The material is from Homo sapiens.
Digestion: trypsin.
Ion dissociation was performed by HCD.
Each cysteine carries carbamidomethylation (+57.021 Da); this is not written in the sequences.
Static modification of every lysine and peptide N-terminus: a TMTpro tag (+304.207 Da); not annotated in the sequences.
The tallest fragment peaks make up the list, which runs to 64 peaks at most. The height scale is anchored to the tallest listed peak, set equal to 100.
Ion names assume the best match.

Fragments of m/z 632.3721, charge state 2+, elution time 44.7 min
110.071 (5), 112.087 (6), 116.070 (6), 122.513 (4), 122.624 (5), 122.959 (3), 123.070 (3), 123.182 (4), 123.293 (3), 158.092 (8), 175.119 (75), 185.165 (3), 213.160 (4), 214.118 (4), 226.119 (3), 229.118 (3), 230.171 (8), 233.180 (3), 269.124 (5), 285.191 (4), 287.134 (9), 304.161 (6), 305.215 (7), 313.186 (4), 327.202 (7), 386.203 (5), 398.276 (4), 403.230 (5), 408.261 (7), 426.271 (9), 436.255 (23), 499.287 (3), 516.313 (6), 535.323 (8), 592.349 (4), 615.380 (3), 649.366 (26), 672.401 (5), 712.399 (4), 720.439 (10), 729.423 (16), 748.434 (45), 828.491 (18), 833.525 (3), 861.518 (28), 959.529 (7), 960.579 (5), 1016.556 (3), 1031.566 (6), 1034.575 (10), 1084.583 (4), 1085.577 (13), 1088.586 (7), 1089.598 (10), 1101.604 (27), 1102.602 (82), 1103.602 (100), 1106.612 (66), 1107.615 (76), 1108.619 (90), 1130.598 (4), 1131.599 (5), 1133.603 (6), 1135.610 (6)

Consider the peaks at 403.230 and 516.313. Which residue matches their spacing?
The match is leucine or isoleucine (L/I): gap 113.083, residue mass 113.084.

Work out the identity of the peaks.
175.119 (y1+ +R), 304.161 (y2+ +E), 403.230 (y3+ +V), 516.313 (y4+ +L), 615.380 (y5+ +V), 672.401 (y6+ +G), 729.423 (y7+ +G), 828.491 (y8+ +V), 436.255 (b1+ +M), 535.323 (b2+ +V), 592.349 (b3+ +G), 649.366 (b4+ +G), 748.434 (b5+ +V), 861.518 (b6+ +L), 960.579 (b7+ +V), 158.092 (y1-NH3+), 287.134 (y2-NH3+), 386.203 (y3-NH3+), 499.287 (y4-NH3+), 712.399 (y7-NH3+), 408.261 (a1+), 720.439 (a5+), 833.525 (a6+), 214.118 (int. VGG), 313.186 (int. VGGV), 327.202 (int. GGVL), 112.087 (immonium R-NH3), 305.215 (cleaved tag)

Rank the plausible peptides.
MVGGVLVER [99%]

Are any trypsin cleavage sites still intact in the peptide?
No site was missed.

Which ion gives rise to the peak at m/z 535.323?
m/z 535.323 is assigned as b2+, that is, the first 2 residues (MV), charge 1+.

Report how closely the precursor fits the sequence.
The error is -3.5 ppm, given a calculated m/z of 632.3743.

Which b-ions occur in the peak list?
b1, b2, b3, b4, b5, b6 and b7.